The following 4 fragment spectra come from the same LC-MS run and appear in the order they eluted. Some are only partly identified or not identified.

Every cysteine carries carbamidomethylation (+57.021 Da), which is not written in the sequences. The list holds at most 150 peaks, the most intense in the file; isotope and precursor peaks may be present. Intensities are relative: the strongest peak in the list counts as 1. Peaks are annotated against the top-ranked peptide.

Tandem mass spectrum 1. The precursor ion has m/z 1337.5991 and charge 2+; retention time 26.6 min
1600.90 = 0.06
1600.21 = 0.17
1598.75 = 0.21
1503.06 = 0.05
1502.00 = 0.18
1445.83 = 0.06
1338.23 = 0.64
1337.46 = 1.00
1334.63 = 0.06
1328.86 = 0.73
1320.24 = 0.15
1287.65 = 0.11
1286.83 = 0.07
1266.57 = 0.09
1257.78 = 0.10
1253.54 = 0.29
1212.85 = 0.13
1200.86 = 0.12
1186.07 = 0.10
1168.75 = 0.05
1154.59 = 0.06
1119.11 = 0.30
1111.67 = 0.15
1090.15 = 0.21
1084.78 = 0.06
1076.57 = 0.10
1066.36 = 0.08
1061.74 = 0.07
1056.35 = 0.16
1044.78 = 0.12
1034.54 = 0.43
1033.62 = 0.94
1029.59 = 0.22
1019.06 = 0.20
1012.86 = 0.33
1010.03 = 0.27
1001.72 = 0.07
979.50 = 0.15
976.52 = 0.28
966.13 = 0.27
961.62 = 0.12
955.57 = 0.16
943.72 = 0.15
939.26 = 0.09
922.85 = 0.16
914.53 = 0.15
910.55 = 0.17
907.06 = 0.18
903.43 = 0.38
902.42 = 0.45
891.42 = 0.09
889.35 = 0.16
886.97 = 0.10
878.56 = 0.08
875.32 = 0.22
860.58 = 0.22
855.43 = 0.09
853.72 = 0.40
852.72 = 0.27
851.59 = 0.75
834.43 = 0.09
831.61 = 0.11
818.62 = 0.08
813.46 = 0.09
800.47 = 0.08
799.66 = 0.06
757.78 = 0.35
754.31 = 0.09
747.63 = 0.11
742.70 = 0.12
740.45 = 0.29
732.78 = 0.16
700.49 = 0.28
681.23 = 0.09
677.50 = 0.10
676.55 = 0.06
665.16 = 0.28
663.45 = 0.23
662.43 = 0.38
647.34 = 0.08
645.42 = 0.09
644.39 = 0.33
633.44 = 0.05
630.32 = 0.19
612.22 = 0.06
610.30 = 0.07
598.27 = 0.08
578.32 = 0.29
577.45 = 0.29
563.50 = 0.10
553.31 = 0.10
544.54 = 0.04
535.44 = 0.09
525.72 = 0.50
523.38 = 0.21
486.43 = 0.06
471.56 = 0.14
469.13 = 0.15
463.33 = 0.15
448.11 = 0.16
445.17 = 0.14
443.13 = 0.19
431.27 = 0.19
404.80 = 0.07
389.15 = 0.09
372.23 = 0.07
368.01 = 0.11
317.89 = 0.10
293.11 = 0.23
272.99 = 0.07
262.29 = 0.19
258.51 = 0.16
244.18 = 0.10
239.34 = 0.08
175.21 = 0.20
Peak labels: 175.21 [y(1) +R]; 262.29 [y(2) +S]; 1286.83 [y(12)]; 1598.75 [y(16)]; 389.15 [b(4)]; 647.34 [b(8)]; 976.52 [b(12)]; 244.18 [y(2)-H2O]; 902.42 [b(11)-NH3]; 1154.59 [b(14)-H2O]; 891.42 [a(11)]
Best match: AGEMGGGSGNTGVPGASPAAEGNKNQDSR isolated at M+1
ID confidence: long shot, 30%
Other contenders: AGEMGGGSGNTGVPGASPAAEGN[Deamidated]KNQDSR [long shot, 15%]
A deamidated peptide is hard to tell from a heavier isotope of the unmodified one.

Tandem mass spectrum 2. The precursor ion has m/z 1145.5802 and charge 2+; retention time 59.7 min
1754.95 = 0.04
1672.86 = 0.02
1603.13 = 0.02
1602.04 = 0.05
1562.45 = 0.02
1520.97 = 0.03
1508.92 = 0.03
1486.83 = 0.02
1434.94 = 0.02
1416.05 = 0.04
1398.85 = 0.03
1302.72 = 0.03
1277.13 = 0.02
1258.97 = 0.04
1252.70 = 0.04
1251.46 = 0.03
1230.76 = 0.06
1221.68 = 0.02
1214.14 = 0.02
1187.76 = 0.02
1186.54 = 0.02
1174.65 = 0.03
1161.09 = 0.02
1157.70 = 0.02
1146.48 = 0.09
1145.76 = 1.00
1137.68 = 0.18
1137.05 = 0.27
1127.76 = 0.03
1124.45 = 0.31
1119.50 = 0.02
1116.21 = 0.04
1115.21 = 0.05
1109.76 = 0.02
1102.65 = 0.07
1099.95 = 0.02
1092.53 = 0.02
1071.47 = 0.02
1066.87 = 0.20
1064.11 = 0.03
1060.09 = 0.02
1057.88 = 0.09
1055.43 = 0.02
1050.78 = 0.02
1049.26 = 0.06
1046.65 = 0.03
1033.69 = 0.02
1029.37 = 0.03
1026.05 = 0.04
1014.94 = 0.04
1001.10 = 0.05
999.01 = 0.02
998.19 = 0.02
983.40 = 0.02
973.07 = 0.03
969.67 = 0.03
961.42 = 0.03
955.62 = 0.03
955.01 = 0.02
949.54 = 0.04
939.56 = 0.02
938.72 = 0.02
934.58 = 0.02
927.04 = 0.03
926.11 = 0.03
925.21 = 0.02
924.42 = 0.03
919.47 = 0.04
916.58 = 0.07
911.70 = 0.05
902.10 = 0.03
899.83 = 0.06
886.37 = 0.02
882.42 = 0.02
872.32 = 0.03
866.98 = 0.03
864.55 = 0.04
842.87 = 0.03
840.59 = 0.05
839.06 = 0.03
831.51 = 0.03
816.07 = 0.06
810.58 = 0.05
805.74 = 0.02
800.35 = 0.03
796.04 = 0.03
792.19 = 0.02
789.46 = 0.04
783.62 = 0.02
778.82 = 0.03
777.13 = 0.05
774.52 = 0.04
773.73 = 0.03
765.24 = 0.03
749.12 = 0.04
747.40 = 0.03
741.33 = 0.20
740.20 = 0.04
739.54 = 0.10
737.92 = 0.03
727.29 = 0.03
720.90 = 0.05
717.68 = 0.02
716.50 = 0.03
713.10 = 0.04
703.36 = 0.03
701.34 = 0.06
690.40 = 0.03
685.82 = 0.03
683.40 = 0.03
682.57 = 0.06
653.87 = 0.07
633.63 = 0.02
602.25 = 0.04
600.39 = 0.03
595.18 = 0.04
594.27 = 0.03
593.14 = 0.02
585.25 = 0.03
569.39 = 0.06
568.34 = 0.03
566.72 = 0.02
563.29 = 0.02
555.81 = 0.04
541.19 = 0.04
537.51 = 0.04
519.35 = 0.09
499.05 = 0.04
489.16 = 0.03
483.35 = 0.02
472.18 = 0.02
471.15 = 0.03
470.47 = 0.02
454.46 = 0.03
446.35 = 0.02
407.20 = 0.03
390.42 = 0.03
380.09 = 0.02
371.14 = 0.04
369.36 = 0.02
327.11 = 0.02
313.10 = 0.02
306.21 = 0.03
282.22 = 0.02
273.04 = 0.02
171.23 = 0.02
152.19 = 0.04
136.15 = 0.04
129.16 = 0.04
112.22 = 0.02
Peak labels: 390.42 [y(4)]; 519.35 [y(5) +E]; 774.52 [y(8) +GVV]; 1230.76 [y(12)]; 1486.83 [y(15) +ANA]; 1602.04 [y(16) +D]; 1066.87 [y(21)++]; 489.16 [b(4)]; 602.25 [b(5) +L]; 1174.65 [b(11)]; 1672.86 [b(16)]; 129.16 [y(1)-H2O]; 600.39 [y(6)-H2O]; 1398.85 [y(14)-NH3]; 471.15 [b(4)-H2O]; 585.25 [b(5)-NH3]; 1157.70 [b(11)-NH3]; 1754.95 [b(17)-NH3]; 961.42 [a(9)]; 1137.05 [precursor-H2O++]; 1603.13 [y(16) isotope]
Best match: [Carbamyl]-DSKDLSDANANTLKGVVEATAK
ID confidence: likely, 75%
Other contenders: DSK[Carbamyl]DLSDANANTLKGVVEATAK [long shot, 5%]
The fragments leave the site open.

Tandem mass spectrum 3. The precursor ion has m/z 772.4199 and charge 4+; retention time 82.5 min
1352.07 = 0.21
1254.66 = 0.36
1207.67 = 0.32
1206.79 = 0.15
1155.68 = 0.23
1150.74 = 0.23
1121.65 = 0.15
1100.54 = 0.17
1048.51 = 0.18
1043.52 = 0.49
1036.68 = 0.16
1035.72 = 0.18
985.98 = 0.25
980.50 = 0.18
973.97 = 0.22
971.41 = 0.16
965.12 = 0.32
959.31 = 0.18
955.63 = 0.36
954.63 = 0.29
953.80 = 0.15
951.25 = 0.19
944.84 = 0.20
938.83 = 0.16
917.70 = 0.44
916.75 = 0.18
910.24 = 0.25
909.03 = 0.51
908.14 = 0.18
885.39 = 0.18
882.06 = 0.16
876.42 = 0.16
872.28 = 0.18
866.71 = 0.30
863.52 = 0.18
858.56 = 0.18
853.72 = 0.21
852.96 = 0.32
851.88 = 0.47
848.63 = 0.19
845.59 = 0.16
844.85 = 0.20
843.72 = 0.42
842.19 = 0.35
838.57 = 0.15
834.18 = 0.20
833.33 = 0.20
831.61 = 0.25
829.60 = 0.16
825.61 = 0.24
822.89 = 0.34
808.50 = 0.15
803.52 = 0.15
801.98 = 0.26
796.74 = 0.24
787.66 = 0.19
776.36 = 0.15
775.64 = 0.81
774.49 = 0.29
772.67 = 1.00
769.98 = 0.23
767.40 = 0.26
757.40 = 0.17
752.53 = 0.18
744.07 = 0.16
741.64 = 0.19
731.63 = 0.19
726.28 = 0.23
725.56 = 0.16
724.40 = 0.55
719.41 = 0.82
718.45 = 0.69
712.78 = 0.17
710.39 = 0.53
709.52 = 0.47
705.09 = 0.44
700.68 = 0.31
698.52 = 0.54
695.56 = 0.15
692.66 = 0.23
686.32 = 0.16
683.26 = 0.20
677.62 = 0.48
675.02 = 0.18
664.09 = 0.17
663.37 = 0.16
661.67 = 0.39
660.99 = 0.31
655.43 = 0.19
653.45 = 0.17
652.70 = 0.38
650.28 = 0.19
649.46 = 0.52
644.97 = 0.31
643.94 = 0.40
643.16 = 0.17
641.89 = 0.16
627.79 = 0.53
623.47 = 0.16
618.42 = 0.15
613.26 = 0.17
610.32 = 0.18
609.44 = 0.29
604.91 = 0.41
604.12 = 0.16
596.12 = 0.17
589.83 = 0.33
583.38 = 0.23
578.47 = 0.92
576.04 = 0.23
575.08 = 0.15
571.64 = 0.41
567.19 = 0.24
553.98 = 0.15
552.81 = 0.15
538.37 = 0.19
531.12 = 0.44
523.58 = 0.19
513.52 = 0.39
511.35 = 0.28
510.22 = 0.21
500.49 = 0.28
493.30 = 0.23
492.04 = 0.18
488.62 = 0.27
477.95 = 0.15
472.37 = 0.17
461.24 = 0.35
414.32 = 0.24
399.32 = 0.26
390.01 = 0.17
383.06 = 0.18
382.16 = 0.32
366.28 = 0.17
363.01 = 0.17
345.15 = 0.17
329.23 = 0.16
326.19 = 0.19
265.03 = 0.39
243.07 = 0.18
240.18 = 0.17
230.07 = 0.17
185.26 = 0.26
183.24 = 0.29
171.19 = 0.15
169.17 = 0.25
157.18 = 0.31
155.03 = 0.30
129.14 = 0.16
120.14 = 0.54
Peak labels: 538.37 [y(4)]; 609.44 [y(5) +A]; 724.40 [y(6) +N[Deamidated]]; 825.61 [y(7) +T]; 954.63 [y(8) +E]; 1150.74 [y(10) +PV]; 1207.67 [y(11) +G]; 775.64 [y(14)++ +NDL]; 185.26 [b(2) +AI]; 1155.68 [b(11)]; 578.47 [b(11)++]; 1254.66 [b(12) +V]; 627.79 [b(12)++]; 677.62 [b(13)++ +V]; 157.18 [a(2) or y(1)-H2O]; 725.56 [y(6) isotope]
Best match: AIVEAGRTDIEVVAINDLGPVETN[Deamidated]AHLLR
ID confidence: very likely, 95%
Modifications: deamidation on N24
Precursor mass error: +3.1 ppm
Intensity explained: 15%
Bonds covered: 12 of 28
Residues whose order the peaks leave open: A1-I2, V3-E11, A14-I15, N16-L18, P20-V21, H26-R29

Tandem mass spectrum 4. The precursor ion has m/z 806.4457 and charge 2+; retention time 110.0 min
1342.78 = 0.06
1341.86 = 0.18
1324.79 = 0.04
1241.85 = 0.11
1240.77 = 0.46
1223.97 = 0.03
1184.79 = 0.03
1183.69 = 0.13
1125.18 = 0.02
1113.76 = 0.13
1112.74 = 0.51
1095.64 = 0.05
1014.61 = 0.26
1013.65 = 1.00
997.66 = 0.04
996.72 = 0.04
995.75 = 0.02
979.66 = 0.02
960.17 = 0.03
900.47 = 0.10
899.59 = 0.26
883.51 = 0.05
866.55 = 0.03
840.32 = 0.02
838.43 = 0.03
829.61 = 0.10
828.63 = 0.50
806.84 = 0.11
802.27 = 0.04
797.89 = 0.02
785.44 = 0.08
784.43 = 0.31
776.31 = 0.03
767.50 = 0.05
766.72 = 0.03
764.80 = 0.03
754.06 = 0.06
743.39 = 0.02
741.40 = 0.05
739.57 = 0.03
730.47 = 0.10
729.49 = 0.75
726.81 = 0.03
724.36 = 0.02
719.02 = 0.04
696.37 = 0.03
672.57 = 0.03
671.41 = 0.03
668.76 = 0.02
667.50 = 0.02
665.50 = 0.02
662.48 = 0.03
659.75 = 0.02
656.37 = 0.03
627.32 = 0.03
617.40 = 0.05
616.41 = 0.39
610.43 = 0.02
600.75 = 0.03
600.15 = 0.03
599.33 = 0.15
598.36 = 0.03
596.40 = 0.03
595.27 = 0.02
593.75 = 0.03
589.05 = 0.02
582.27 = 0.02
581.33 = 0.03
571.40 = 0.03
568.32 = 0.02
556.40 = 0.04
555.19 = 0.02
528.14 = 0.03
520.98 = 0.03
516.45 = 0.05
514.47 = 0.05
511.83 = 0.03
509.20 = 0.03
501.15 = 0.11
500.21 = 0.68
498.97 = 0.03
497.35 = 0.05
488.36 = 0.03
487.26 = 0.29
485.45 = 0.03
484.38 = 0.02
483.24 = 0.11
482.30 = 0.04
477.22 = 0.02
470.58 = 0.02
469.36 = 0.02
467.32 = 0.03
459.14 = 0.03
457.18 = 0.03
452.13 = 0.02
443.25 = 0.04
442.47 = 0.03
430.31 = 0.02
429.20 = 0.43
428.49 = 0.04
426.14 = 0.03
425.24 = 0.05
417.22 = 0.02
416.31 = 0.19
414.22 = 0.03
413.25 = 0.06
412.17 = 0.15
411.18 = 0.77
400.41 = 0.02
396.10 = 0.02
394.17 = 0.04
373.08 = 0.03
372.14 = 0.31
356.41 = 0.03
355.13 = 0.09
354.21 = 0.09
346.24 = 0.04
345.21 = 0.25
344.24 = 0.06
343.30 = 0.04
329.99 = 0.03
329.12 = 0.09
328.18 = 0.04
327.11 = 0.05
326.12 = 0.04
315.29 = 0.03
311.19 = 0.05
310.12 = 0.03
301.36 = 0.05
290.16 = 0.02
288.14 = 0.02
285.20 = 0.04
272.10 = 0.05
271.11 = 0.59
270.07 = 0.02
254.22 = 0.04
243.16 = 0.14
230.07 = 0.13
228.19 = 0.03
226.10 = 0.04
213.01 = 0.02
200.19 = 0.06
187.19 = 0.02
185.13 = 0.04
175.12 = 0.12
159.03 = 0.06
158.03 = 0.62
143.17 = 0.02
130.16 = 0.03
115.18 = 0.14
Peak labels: 175.12 [y(1) +R]; 345.21 [y(3) +GL]; 416.31 [y(4) +A]; 487.26 [y(5) +A]; 616.41 [y(6) +E]; 729.49 [y(7) +I]; 828.63 [y(8) +V]; 899.59 [y(9) +A]; 1013.65 [y(10) +N]; 1112.74 [y(11) +V]; 1183.69 [y(12) +A]; 1240.77 [y(13) +G]; 1341.86 [y(14) +T]; 158.03 [b(1) +[Carbamyl]-N]; 271.11 [b(2) +I]; 372.14 [b(3) +T]; 429.20 [b(4) +G]; 500.21 [b(5) +A]; 599.33 [b(6) +V]; 784.43 [b(8) +NA]; 883.51 [b(9) +V]; 469.36 [y(5)-H2O]; 598.36 [y(6)-H2O]; 1095.64 [y(11)-NH3]; 254.22 [b(2)-NH3]; 354.21 [b(3)-H2O]; 355.13 [b(3)-NH3]; 411.18 [b(4)-H2O]; 482.30 [b(5)-H2O]; 483.24 [b(5)-NH3]; 581.33 [b(6)-H2O]; 696.37 [b(7)-NH3]; 767.50 [b(8)-NH3]; 866.55 [b(9)-NH3]; 130.16 [a(1)]; 243.16 [a(2)]; 344.24 [a(3)]; 571.40 [a(6)]; 373.08 [b(3) isotope]; 417.22 [y(4) isotope]; 430.31 [b(4) isotope]; 484.38 [b(5)-NH3 isotope]; 488.36 [y(5) isotope]; 501.15 [b(5) isotope]; 600.15 [b(6) isotope]; 617.40 [y(6) isotope]; 730.47 [y(7) isotope]; 785.44 [b(8) isotope]; 829.61 [y(8) isotope]; 900.47 [y(9) isotope]; 1014.61 [y(10) isotope]; 1113.76 [y(11) isotope]; 1184.79 [y(12) isotope]; 1241.85 [y(13) isotope]; 1342.78 [y(14) isotope]
Best match: [Carbamyl]-NITGAVNAVIEAAGLR
ID confidence: very likely, 85%
Modifications: carbamylation on the N-terminus
Precursor mass error: +1.8 ppm
Intensity explained: 76%
Bonds covered: 14 of 15
Protein's organism: Methylorubrum extorquens
Residues whose order the peaks leave open: G14-L15

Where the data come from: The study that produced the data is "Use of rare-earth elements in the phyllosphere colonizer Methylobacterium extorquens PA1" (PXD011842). Sample species: Methylorubrum extorquens PA1. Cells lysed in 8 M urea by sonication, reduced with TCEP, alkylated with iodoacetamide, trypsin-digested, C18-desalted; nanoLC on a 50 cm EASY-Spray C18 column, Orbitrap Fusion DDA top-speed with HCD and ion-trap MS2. Experimental condition: strain: PA1; material: bacterial cells. The sample was digested using trypsin. Note that the data were acquired on Orbitrap Fusion with HCD fragmentation. Fragment m/z values are accurate only to about 0.5.